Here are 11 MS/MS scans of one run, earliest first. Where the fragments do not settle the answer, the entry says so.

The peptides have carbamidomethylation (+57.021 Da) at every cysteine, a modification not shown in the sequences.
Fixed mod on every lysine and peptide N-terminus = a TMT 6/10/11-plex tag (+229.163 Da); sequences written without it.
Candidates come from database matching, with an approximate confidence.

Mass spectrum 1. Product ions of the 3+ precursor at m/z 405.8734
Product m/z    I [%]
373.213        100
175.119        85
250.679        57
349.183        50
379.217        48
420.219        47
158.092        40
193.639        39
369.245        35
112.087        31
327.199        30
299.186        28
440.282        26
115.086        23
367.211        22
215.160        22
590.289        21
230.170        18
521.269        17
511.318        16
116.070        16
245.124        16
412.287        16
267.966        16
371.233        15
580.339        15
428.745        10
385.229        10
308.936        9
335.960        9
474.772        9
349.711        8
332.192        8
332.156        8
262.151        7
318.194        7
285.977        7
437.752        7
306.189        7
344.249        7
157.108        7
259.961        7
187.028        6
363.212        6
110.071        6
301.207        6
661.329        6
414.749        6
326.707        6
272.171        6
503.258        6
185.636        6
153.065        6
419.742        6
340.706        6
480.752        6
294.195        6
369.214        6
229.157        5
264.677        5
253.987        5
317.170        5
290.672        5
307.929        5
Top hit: RAAS[Phospho]TASSR
ID confidence: 98%
Other contenders: none
Chemical formula: C42[13C]4H84N16[15N]O19P; Mass error: +1.0 ppm; Explained intensity: 55%; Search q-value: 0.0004; Source protein: SAM domain-containing protein (CHLRE_01g004550v5, A0A2K3E531)
Interpreted peaks: parent-H3PO4+++ (373.213) | y1 (175.119) | y3 (349.183) | y4 (420.219) | y1-NH3 (158.092) | b1++ (193.639) | immonium R-NH3 (112.087) | b4-H3PO4++ (299.186) | b2-NH3 (440.282) | y6-H3PO4 (590.289) | intact tag (230.170) | y5 (521.269) | b3-NH3 (511.318) | y2-NH3 (245.124) | b7-H3PO4++ (428.745) | b6-H3PO4++ (385.229) | b5-H3PO4++ (349.711) | y3-NH3 (332.156) | y2 (262.151) | y1-H2O (157.108) | y7-H3PO4 (661.329) | y5-H2O (503.258) | b2++ (229.157) | b3++ (264.677)

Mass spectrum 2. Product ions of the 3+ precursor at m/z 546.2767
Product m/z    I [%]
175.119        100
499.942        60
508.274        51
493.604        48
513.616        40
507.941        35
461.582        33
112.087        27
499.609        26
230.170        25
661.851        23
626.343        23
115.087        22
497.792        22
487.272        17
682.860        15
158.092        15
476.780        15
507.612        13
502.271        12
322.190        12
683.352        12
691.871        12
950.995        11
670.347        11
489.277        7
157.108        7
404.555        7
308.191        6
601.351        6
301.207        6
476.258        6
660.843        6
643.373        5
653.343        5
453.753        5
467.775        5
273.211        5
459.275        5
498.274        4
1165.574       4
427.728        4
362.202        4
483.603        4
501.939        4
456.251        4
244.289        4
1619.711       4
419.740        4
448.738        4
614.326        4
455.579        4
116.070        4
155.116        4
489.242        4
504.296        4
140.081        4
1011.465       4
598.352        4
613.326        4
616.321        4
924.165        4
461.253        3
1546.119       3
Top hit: AGERPPS[Phospho]ASGSRR
ID confidence: 75%
Other contenders: AGERPPSASGS[Phospho]RR - 15%; AGERPPSAS[Phospho]GSRR - 10%
Too few site-determining ions to place the modification firmly.
Source protein: SAM domain-containing protein (CHLRE_01g004550v5, A0A2K3E531)
Interpreted peaks (first sequence): y1 (175.119) | parent-H3PO4+++ (513.616) | immonium R-NH3 (112.087) | intact tag (230.170) | b4-NH3 (626.343) | b3 (487.272) | b12-H3PO4++ (682.860) | y1-NH3 (158.092) | b4++ (322.190) | y1-H2O (157.108) | b1 (301.207) | b4 (643.373) | b7-H3PO4++ (453.753) | a1 (273.211) | a3 (459.275) | b5-NH3++ (362.202) | y9-H3PO4++ (448.738) | y6-NH3 (616.321)

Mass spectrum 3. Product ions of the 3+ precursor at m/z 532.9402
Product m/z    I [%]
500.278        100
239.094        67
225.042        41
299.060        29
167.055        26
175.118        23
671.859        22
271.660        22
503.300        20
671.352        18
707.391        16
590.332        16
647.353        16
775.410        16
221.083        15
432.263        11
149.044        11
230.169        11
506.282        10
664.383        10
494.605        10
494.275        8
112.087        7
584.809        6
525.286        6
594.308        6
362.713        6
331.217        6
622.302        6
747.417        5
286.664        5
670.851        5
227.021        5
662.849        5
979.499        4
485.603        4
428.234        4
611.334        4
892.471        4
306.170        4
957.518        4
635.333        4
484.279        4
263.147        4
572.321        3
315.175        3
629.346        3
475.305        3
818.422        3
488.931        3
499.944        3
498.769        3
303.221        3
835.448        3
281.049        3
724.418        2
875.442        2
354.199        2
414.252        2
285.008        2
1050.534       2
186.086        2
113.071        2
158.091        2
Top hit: TTASGQLS[Phospho]PNRR
ID confidence: 99%
Other contenders: none
Chemical formula: C59[13C]4H111N21[15N]O24P; Mass error: +0.2 ppm; Explained intensity: 46%; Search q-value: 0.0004; Source protein: Uncharacterized protein (CHLRE_11g479550v5, A0A2K3D8K9)
Interpreted peaks: parent-H3PO4+++ (500.278) | y1 (175.118) | y4++ (271.660) | b3 (503.300) | b4 (590.332) | b5 (647.353) | b6 (775.410) | b2 (432.263) | intact tag (230.169) | immonium R-NH3 (112.087) | y11-H3PO4++ (584.809) | y4-NH3 (525.286) | y6-H3PO4++ (362.713) | b1 (331.217) | a6 (747.417) | y3-NH3 (428.234) | y5-H3PO4 (611.334) | y5-H3PO4++ (306.170) | b8-H3PO4 (957.518) | y4-NH3++ (263.147) | b4-H2O (572.321) | b5-H2O (629.346) | a3 (475.305) | y9-H3PO4++ (498.769) | a1 (303.221) | y6-H3PO4 (724.418) | b2-H2O (414.252) | internal GQ (186.086) | y1-NH3 (158.091)

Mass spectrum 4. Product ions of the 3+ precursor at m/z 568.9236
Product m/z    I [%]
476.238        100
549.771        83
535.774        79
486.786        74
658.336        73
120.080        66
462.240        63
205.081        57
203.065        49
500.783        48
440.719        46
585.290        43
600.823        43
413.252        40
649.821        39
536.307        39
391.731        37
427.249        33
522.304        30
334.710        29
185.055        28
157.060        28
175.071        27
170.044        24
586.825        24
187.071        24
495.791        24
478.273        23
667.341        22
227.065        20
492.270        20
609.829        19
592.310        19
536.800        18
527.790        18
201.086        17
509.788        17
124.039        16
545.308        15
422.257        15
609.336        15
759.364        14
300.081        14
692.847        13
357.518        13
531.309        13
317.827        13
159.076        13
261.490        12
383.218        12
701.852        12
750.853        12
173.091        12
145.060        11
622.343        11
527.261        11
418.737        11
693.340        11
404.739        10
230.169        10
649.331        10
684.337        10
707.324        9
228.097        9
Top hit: RRGS[Phospho]NAFAEDSDA
ID confidence: 99%
Other contenders: none
Chemical formula: C63[13C]4H107N21[15N]O28P; Mass error: +1.3 ppm; Explained intensity: 51%; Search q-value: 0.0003; Source protein: Uncharacterized protein (CHLRE_01g009800v5, A8JCZ9)
Interpreted peaks: b6++ (476.238) | b7++ (549.771) | b10-H3PO4++ (658.336) | immonium F (120.080) | y2 (205.081) | internal DS (203.065) | b7-H3PO4++ (500.783) | b5++ (440.719) | b8++ (585.290) | b9-H3PO4++ (600.823) | b8-H3PO4++ (536.307) | b5-H3PO4++ (391.731) | b6-H3PO4++ (427.249) | b4-H3PO4++ (334.710) | internal DS-H2O (185.055) | internal DS-CO (175.071) | y2-H2O (187.071) | internal AE (201.086) | b12-H3PO4++ (759.364) | b11-H3PO4++ (701.852) | internal AE-CO (173.091) | intact tag (230.169) | b10++ (707.324)

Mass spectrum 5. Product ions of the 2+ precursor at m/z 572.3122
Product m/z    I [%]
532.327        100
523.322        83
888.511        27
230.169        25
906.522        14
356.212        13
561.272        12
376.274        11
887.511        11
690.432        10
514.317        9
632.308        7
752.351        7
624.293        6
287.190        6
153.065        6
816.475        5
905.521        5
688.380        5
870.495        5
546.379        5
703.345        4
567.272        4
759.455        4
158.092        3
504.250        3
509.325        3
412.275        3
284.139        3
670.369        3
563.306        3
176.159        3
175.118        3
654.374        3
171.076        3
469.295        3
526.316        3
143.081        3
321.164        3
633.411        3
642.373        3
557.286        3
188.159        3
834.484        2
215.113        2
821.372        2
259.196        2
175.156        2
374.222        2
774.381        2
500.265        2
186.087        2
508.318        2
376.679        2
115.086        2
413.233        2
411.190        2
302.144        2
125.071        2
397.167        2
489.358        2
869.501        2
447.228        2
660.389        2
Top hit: GS[Phospho]GSGLK
ID confidence: 99%
Other contenders: none
Chemical formula: C40[13C]8H85N10[15N]2O17P; Mass error: -0.3 ppm; Explained intensity: 36%; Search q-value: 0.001
Interpreted peaks: parent-H3PO4++ (523.322) | intact tag (230.169) | b2-H3PO4 (356.212) | y1 (376.274) | y5 (690.432) | b1 (287.190) | y3 (546.379) | y6-H3PO4 (759.455) | b6-H3PO4 (670.369) | parent-H2O++ (563.306) | y4 (633.411) | b5-H3PO4 (557.286) | a1 (259.196) | b4-H3PO4 (500.265) | b3-H3PO4 (413.233) | y2 (489.358)

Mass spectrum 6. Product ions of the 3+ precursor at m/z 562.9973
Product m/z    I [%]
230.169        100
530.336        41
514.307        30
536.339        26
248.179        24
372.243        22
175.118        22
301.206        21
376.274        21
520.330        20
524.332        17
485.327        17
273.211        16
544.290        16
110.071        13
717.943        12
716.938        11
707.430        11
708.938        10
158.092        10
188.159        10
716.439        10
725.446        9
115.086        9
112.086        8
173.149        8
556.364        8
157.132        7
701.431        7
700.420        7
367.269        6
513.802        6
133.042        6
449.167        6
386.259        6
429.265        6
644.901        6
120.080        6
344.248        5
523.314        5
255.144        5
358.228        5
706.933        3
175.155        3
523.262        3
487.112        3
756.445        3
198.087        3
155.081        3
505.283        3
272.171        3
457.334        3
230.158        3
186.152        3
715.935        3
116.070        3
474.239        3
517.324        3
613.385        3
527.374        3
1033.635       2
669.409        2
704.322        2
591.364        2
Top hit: AALAGSS[Phospho]SKK
ID confidence: 50%
Other contenders: AALAGSSS[Phospho]KK - 40%; AALAGS[Phospho]SSKK - 10%
Too few site-determining ions to place the modification firmly.
Source protein: Uncharacterized protein (CHLRE_16g679700v5, A0A2K3CV68)
Interpreted peaks (first sequence): intact tag (230.169) | parent-H3PO4+++ (530.336) | b2 (372.243) | b1 (301.206) | y1 (376.274) | b3 (485.327) | a1 (273.211) | b4 (556.364) | b6 (700.420) | y2++ (367.269) | y9-H3PO4++ (644.901) | a2 (344.248) | a3 (457.334) | y6-H3PO4++ (517.324) | b5 (613.385) | y6-H3PO4 (1033.635)

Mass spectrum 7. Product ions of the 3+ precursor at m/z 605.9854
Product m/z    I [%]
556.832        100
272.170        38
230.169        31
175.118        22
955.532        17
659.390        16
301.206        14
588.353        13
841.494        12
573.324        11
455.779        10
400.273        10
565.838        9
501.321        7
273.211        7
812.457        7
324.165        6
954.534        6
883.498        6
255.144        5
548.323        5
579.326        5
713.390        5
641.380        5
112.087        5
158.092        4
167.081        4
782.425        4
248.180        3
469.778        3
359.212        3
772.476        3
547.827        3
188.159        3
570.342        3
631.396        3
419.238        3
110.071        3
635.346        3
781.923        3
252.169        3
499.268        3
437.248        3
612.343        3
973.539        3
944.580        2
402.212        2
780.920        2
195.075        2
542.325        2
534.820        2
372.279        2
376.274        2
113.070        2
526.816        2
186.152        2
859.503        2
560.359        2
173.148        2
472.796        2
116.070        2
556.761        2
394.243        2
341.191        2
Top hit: EASTSS[Phospho]PAKPFR
ID confidence: 45%
Other contenders: EAS[Phospho]TSSPAKPFR - 20%; EASTS[Phospho]SPAKPFR - 15%; EAST[Phospho]SSPAKPFR - 10%
Too few site-determining ions to place the modification firmly.
Source protein: Uncharacterized protein (CHLRE_17g723200v5, A0A2K3CQF5)
Interpreted peaks (first sequence): intact tag (230.169) | y1 (175.118) | parent-H3PO4+++ (573.324) | immonium R-NH3 (112.087) | y1-NH3 (158.092) | b1 (359.212) | y3 (419.238) | b3-H2O (499.268) | y6 (944.580) | y3-NH3 (402.212) | y6++ (472.796)

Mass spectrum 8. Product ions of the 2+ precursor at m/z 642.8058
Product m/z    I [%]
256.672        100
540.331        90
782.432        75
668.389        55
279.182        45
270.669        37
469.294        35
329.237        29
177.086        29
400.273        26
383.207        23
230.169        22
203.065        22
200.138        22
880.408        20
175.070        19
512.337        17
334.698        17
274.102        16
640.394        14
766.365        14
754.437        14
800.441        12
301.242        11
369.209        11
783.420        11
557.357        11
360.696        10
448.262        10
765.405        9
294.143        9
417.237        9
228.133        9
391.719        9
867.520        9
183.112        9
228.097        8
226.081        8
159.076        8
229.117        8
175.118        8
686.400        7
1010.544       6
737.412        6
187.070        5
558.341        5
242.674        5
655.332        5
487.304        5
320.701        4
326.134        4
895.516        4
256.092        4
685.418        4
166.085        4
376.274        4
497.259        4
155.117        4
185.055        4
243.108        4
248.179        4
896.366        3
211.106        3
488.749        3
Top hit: VAS[Phospho]AQNIDSA
ID confidence: 99%
Other contenders: none
Chemical formula: C47[13C]4H87N13[15N]O22P; Mass error: +0.7 ppm; Explained intensity: 52%; Source protein: Uncharacterized protein (CHLRE_16g680700v5, A8J3W1)
Interpreted peaks: b4-H3PO4 (540.331) | b6-H3PO4 (782.432) | b5-H3PO4 (668.389) | b3-H3PO4 (469.294) | b1 (329.237) | y2 (177.086) | b2 (400.273) | intact tag (230.169) | internal DS (203.065) | internal NI-CO (200.138) | b6 (880.408) | internal DS-CO (175.070) | y3-H2O (274.102) | b5 (766.365) | a1 (301.242) | internal NI (228.133) | y2-H2O (159.076) | internal ID (229.117) | b8-H3PO4 (1010.544) | b7-H3PO4 (895.516) | internal DS-H2O (185.055) | internal QN (243.108)

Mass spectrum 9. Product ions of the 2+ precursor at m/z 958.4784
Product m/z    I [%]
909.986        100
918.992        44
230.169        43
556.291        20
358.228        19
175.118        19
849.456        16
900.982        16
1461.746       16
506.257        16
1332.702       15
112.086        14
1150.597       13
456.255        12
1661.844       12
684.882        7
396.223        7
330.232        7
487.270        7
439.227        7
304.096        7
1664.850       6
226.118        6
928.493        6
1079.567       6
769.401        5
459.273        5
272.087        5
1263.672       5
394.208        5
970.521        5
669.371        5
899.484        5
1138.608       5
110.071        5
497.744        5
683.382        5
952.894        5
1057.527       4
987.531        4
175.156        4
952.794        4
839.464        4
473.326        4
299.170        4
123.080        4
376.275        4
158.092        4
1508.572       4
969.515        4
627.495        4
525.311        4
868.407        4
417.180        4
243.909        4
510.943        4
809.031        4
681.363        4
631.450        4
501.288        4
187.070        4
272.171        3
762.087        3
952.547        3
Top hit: QES[Phospho]LASAAPAGPAPPSR
ID confidence: 90%
Other contenders: QESLAS[Phospho]AAPAGPAPPSR - 5%
Too few site-determining ions to place the modification firmly.
Chemical formula: C76[13C]4H132N22[15N]O29P; Mass error: +1.0 ppm; Explained intensity: 33%; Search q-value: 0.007; Source protein: Uncharacterized protein (CHLRE_16g682850v5, A0A2K3CUY1)
Interpreted peaks (first sequence): intact tag (230.169) | b3-H3PO4 (556.291) | b1 (358.228) | y1 (175.118) | y9 (849.456) | immonium R-NH3 (112.086) | y4 (456.255) | a1 (330.232) | b2 (487.270) | y4-NH3 (439.227) | internal PAG (226.118) | a2 (459.273) | internal PAGPA (394.208) | b8-H3PO4 isotope (970.521) | b4-H3PO4 (669.371) | y1-NH3 (158.092) | b8-H3PO4 (969.515) | y7 (681.363)

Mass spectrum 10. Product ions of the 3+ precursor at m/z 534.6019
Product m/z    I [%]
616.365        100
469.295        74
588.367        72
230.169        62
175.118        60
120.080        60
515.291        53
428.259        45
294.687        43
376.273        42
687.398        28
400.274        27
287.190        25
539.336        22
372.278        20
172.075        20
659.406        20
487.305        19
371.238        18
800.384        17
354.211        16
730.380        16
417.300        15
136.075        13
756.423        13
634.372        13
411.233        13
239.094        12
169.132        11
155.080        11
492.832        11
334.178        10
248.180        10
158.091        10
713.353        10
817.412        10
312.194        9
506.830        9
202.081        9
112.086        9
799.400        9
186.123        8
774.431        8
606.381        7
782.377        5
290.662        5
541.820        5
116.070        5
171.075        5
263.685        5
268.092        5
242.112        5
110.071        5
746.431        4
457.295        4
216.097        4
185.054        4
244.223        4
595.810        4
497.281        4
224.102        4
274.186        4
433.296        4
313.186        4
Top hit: GLS[Phospho]FASNTSGPVR
ID confidence: 90%
Other contenders: GLSFAS[Phospho]NTSGPVR - 10%
Too few site-determining ions to place the modification firmly.
Chemical formula: C63[13C]4H110N18[15N]O24P; Mass error: +1.6 ppm; Explained intensity: 63%; Source protein: Uncharacterized protein (CHLRE_06g308650v5, A0A2K3DRI4)
Interpreted peaks (first sequence): b4-H3PO4 (616.365) | b3-H3PO4 (469.295) | intact tag (230.169) | y1 (175.118) | immonium F (120.080) | y5 (515.291) | y4 (428.259) | b5-H3PO4 (687.398) | b2 (400.274) | b1 (287.190) | a2 (372.278) | y3 (371.238) | y8-NH3 (800.384) | y3-NH3 (354.211) | y7 (730.380) | y4-NH3 (411.233) | internal GP (155.080) | y1-NH3 (158.091) | y7-NH3 (713.353) | y8 (817.412) | internal SN (202.081) | immonium R-NH3 (112.086) | y8-H2O (799.400) | y3++ (186.123) | b6-H3PO4 (774.431) | internal SGP (242.112) | internal NT (216.097) | y5-H2O (497.281) | internal SGP-H2O (224.102) | y2 (274.186)

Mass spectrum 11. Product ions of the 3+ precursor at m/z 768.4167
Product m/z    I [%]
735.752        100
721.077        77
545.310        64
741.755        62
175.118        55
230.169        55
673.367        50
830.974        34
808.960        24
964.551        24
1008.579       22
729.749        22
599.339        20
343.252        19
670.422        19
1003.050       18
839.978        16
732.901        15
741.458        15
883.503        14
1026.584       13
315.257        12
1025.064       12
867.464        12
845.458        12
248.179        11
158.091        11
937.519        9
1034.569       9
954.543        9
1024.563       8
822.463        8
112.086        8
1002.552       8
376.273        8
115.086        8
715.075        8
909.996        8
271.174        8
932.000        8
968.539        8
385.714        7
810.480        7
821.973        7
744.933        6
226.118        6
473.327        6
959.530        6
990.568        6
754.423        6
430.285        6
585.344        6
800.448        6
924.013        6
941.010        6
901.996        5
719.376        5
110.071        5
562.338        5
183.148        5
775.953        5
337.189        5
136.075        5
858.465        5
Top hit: ISDQPLASRPTS[Phospho]APTLALR
ID confidence: 90%
Other contenders: none
Chemical formula: C94[13C]4H169N27[15N]O33P; Mass error: +1.5 ppm; Explained intensity: 56%; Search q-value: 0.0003; Source protein: Uncharacterized protein (CHLRE_12g511350v5, A0A2K3D2K7)
Interpreted peaks: parent-H3PO4+++ (735.752) | b3 (545.310) | y1 (175.118) | intact tag (230.169) | b4 (673.367) | y16-H3PO4++ (830.974) | y10-H3PO4 (1008.579) | b9++ (599.339) | b1 (343.252) | y6 (670.422) | b12-H3PO4++ (732.901) | y7 (741.458) | b6 (883.503) | a1 (315.257) | b15-H3PO4++ (867.464) | y1-NH3 (158.091) | b7-NH3 (937.519) | b7 (954.543) | immonium R-NH3 (112.086) | y2-NH3 (271.174) | y18-H3PO4++ (932.000) | y8-H3PO4 (810.480) | internal QP (226.118) | b17-H3PO4++ (959.530) | b2 (430.285) | b16-H3PO4++ (924.013)

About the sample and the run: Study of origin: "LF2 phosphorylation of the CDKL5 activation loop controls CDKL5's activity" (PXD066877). The sample under study is from Chlamydomonas reinhardtii. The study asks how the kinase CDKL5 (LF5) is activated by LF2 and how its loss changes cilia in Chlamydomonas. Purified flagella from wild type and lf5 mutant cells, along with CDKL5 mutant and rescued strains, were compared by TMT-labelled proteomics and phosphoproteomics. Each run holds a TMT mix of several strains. Sample conditions: method: TMT 6-plex, Q Exactive Plus. The peptides come from proteins digested with trypsin. Fragmentation technique: HCD.